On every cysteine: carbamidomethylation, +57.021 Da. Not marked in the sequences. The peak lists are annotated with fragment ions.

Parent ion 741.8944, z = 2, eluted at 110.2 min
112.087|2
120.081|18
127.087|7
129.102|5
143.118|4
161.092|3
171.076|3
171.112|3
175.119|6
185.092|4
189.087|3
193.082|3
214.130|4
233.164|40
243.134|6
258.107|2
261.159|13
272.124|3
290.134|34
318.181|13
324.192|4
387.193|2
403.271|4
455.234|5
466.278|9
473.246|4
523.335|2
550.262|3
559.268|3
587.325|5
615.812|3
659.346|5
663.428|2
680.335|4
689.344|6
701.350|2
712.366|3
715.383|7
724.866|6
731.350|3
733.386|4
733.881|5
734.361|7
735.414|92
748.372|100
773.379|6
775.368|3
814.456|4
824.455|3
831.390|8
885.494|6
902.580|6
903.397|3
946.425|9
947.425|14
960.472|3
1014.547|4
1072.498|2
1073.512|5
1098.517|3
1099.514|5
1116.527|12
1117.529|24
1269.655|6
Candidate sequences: none found
Neutral mass: 1481.774 Da

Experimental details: Protein cleavage by trypsin. Measured on Q Exactive (HCD).